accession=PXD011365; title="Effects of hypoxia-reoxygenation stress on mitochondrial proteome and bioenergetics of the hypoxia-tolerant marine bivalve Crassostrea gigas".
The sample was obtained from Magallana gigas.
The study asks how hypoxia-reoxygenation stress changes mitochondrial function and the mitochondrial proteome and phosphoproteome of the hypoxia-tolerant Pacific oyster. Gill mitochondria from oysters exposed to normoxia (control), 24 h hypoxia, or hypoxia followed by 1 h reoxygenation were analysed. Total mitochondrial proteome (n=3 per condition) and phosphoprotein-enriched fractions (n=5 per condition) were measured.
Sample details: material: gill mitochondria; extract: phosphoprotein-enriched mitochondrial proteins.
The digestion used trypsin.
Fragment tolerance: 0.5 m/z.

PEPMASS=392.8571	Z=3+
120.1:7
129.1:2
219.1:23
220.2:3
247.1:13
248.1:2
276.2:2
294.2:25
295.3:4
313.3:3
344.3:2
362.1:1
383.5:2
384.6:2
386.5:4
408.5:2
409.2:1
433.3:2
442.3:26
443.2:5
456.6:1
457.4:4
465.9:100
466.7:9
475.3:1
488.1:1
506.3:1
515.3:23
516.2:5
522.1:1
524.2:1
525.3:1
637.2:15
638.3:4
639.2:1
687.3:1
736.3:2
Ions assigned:
m/z 294.2: y2
m/z 465.9: y7++
m/z 515.3: y8++
m/z 247.1: b2
m/z 442.3: b7++
m/z 129.1: y1-H2O
m/z 219.1: a2
ID: FVDKYDDFK
Certainty: 99%
Alternatives: none
Modified residues: none
Share of listed intensity explained: 70%
Backbone bonds with an ion: 3 of 8
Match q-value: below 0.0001